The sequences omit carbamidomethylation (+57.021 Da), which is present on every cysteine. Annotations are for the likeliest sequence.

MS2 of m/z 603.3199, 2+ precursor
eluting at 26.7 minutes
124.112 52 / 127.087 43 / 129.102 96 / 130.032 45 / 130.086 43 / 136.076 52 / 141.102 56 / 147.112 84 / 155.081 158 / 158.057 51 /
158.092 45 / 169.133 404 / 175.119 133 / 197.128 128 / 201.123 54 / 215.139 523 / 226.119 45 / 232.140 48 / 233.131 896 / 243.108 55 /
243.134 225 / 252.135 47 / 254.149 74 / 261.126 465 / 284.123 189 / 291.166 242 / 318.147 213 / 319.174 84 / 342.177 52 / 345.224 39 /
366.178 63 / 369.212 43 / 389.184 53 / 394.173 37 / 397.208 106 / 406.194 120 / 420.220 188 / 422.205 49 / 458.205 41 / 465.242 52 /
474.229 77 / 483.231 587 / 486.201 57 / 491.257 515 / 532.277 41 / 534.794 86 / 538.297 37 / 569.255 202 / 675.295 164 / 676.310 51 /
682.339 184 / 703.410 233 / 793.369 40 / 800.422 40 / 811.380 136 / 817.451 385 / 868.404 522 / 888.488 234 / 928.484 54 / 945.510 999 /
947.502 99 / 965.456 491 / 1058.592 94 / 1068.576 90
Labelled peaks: y1+ +R (175.119), y2+ +G (232.140), y3+ +S (319.174), y4+ +T (420.220), y5+ +A (491.257), y7+ +VI (703.410), y8+ +N (817.451), y9+ +A (888.488), y10+ +G (945.510), y11+ +L (1058.592), b2+ +M[Oxidation]L (261.126), b3+ +G (318.147), b4+ +A (389.184), y1-NH3+ (158.092), y5-NH3+ (474.229), y8-NH3+ (800.422), y10-NH3+ (928.484), b2-CH4SO+ (197.128), b3-CH4SO+ (254.149), b5-NH3+ (486.201), b6-CH4SO+ (538.297), a2+ (233.131), GAN internal (243.108), GANV internal (342.177)
Peptide: M[Oxidation]LGANVIATSGR (prob. 0.99)
Modified residues: oxidation on M1
Molecular formula: C49H88N16O17S
Theoretical neutral mass: 1204.6234 Da
Precursor error: +1.5 ppm
Bond coverage: 10 of 11
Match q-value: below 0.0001
Neutral mass: 1204.625 Da
Stretches of unproven order: V6-I7

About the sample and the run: The peptides come from proteins digested with trypsin. Mass spectrometer: Q Exactive. Fragmentation method: HCD.